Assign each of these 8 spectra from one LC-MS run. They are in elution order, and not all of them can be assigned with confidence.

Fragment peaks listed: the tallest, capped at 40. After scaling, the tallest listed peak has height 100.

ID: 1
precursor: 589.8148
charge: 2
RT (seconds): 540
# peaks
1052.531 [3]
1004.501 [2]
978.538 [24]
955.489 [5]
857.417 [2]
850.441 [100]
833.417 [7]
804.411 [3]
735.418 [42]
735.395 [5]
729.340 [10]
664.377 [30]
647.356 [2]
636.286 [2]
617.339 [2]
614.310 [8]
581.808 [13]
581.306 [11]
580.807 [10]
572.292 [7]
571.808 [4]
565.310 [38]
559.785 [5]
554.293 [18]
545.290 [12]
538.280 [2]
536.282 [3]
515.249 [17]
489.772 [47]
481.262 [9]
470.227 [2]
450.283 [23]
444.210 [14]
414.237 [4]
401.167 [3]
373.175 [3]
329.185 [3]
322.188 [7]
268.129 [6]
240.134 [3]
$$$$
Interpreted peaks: none made
Proposed peptide: no reliable match

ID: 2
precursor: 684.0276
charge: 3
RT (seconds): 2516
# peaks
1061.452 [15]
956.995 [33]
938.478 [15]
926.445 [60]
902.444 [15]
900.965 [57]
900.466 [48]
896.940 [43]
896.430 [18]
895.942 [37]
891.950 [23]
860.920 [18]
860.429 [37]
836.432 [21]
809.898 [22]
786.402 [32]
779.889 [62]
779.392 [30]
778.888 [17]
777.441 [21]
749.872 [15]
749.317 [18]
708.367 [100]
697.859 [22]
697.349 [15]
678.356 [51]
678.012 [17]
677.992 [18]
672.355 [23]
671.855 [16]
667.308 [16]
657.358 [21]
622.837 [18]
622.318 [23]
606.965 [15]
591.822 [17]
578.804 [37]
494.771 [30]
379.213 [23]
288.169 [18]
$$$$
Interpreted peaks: 708.367: b6+ | 779.889: y13++ | 900.965: y15++ isotope | 678.356: precursor-NH3+++ | 900.466: y15++ | 895.942: b15++ | 860.429: b14++ | 578.804: y9++ | 956.995: y16++ | 786.402: y6+ | 779.392: b13++ isotope | 622.318: y10++ | 379.213: b3+ | 672.355: y11++ isotope | 891.950: y15-NH3++ | 657.358: y5+ | 836.432: y14++ | 288.169: b5-H2O++ | 678.012: precursor-H2O+++ | 778.888: b13++ | 671.855: y11++ | 697.349: b12++
Proposed peptide: HLQLTDVSGQK[Carbamidomethyl]EYYAIK (0.70)

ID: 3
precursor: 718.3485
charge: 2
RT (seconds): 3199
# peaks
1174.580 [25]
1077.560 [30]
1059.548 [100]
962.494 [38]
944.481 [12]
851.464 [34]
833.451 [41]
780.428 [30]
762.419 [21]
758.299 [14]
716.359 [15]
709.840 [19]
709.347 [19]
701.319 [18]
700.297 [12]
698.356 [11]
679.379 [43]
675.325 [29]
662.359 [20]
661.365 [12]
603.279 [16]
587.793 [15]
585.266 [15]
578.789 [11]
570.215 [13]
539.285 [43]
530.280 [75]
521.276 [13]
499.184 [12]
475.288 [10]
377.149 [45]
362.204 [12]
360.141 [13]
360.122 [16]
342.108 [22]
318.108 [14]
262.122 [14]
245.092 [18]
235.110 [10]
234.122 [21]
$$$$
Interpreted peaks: 1059.548: y10+ | 530.280: y10++ | 377.149: b3+ | 679.379: y6+ | 833.451: y8-H2O+ | 962.494: y9+ | 851.464: y8+ | 780.428: y7+ | 1174.580: y11+ | 234.122: a2+ | 762.419: y7-H2O+ | 662.359: y6-NH3+ | 709.347: precursor-H2O++ | 709.840: precursor-NH3++ | 245.092: b2-NH3+ | 360.122: b3-NH3+ | 585.266: internal PE[Dehydrated]ATGF | 587.793: y11++ | 262.122: b2+ | 521.276: y10-H2O++ | 944.481: y9-H2O+ | 661.365: y6-H2O+ | 362.204: y3+ | 578.789: y11-H2O++ | 475.288: y4+
Proposed peptide: NFDPE[Dehydrated]ATGFINTK (0.50); NFDPEAT[Dehydrated]GFINTK (0.40)

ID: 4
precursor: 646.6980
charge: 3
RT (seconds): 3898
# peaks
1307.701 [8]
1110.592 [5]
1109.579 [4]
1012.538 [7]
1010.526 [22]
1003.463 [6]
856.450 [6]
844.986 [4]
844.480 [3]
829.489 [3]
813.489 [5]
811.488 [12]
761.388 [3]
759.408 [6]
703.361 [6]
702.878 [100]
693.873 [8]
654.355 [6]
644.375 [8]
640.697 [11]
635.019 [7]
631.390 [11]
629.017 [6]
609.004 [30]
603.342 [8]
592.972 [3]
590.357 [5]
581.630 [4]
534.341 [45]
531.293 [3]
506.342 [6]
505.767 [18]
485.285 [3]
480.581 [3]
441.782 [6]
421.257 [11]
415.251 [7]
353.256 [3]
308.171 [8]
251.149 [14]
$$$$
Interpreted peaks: 702.878: y13++ | 534.341: b5+ | 609.004: y17+++ | 1010.526: y9+ | 505.767: y9++ | 251.149: b2+ | 811.488: b8-H2O+ | 421.257: b4+ | 631.390: b6+ | 640.697: precursor-H2O+++ | 693.873: y13-H2O++ | 1307.701: y12+ | 308.171: b3+ | 644.375: y5+ | 415.251: b8++ | 654.355: y12++ | 506.342: a5+ | 759.408: y14++ | 1110.592: y10+ isotope | 590.357: b12-H2O++ | 844.986: y16++ isotope | 1109.579: y10+ | 829.489: b8+ | 531.293: y4+ | 844.480: y16++
Proposed peptide: IHGLLPPTVATPN[Ammonia-loss]LQVER (0.70)

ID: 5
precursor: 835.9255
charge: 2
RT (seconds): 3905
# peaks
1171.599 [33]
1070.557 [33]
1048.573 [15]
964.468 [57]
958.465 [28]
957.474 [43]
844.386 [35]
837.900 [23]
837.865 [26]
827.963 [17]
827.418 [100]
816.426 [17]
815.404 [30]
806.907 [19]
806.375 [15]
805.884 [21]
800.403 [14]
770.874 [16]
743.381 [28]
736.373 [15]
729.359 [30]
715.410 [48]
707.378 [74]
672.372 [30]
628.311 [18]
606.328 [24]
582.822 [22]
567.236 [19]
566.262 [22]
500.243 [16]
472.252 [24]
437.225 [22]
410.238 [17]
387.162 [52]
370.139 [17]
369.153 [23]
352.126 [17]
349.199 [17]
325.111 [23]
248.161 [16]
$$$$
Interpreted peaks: 827.418: precursor-NH3++ | 707.378: y7+ | 964.468: b9+ | 387.162: b4+ | 957.474: y9+ | 844.386: y8+ | 1070.557: y10+ | 1171.599: y11+ | 743.381: y14++ | 472.252: a5+ | 606.328: y6+ | 369.153: b4-H2O+ | 370.139: b4-NH3+ | 248.161: y2+ | 500.243: b5+ | 800.403: y15++
Proposed peptide: ANNSLTIIDTGIGMTK, carrying a sodium ion in place of a proton (+21.982 Da) at an undetermined site (0.90)

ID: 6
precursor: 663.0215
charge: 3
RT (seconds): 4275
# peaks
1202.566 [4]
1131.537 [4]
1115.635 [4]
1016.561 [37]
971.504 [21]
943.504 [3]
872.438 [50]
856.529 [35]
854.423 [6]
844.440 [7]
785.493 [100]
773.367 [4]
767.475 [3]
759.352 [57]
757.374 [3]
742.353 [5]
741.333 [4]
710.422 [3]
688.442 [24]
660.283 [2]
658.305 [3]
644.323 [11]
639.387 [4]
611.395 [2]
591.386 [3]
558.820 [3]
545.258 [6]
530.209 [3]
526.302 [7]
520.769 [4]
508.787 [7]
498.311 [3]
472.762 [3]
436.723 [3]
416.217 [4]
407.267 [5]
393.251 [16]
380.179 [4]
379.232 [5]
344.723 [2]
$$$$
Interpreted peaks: none made
Proposed peptide: no confident match

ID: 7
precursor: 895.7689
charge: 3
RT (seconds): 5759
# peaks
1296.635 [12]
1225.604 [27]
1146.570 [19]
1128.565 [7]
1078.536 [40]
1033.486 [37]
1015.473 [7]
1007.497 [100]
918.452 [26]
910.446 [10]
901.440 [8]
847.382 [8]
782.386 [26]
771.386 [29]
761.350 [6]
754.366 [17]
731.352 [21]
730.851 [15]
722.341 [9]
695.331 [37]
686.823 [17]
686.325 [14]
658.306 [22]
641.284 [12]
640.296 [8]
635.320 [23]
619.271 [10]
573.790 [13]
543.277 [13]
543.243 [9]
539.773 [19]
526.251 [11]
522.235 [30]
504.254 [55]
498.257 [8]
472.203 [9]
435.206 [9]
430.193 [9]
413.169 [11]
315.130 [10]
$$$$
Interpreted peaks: none made
Proposed peptide: unknown

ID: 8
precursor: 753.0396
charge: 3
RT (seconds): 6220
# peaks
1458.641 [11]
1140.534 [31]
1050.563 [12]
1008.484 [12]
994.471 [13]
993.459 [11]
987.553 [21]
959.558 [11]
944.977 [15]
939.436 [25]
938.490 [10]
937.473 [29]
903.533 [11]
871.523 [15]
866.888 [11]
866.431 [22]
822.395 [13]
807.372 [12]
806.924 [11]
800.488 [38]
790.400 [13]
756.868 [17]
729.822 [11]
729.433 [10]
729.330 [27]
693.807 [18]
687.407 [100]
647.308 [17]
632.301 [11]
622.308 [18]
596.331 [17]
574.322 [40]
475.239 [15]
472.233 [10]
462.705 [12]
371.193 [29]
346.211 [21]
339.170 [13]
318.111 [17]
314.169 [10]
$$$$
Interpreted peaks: 687.407: y6+ | 574.322: y5+ | 800.488: y7+ | 1140.534: b10+ | 371.193: b4+ | 729.330: b13++ | 346.211: y3+ | 693.807: b12++ | 318.111: internal MDA | 871.523: y8+ | 994.471: b9+ isotope | 1008.484: y17++ | 993.459: b9+ | 314.169: internal AIE
Proposed peptide: GAIEVQHED[Methyl]FMDAILEVQAK (0.25); GAIEVQHE[Methyl]DFMDAILEVQAK (0.15)

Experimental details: The origin of the sample is Adineta vaga. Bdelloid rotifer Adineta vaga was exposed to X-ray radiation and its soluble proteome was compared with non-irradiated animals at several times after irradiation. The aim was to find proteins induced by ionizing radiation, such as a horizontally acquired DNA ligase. The sample: material: whole animal soluble protein extract. Proteolytic enzyme: trypsin. The mass spectrometer used for acquisition was timsTOF Pro.